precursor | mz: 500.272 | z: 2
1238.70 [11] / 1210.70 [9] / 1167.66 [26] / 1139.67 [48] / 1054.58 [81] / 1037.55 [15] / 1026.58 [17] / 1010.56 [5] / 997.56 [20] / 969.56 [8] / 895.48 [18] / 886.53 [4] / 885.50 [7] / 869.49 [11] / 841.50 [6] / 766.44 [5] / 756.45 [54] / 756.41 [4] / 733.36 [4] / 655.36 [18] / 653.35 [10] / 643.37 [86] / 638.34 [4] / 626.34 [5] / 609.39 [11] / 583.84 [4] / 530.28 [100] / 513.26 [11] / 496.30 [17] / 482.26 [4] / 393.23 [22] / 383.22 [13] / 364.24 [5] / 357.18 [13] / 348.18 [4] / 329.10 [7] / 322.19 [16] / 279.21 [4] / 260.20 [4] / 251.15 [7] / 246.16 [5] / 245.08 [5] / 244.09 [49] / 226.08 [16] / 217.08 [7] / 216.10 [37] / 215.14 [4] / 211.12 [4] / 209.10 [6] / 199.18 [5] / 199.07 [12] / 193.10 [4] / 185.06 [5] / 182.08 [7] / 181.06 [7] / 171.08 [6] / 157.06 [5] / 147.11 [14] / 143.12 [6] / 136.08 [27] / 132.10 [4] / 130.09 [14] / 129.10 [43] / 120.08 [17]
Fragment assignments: 322.19 y(2) +RF; 393.23 y(3) +A; 530.28 y(4) +H; 643.37 y(5) +I; 756.45 y(6) +I; 885.50 y(7) +E; 244.09 b(2) +NE; 357.18 b(3) +I; 513.26 y(4)-NH3; 626.34 y(5)-NH3; 226.08 b(2)-H2O; 216.10 a(2); 209.10 internal HA; 251.15 internal IH; 364.24 internal IIH; 120.08 immonium F
Likeliest peptide: NEIIHARF (prob. 0.99)
Mods: none | Matched intensity: 44% | Bonds covered: 6 of 7 | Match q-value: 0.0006 | From protein: Origin recognition complex subunit 3 (ORC3, Q9UBD5) | Protein's organism: Homo sapiens | Observed mass: 998.529 Da

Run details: Origin (species): Homo sapiens. Frozen tumor tissue homogenized in CHAPS lysis buffer; MHC I complexes immunoprecipitated with W6/32 antibody beads, acid-eluted, peptides desalted on C18 stage tips; label-free nanoLC-MS/MS (C18, positive mode) on Q Exactive HF or Orbitrap Exploris 480. Recorded for this sample: material: lung tumor tissue; clinical group: non-small cell lung carcinoma; extract: MHC class I immunoprecipitation (W6/32), eluted peptides. Peptides analyzed as is, no protease digest.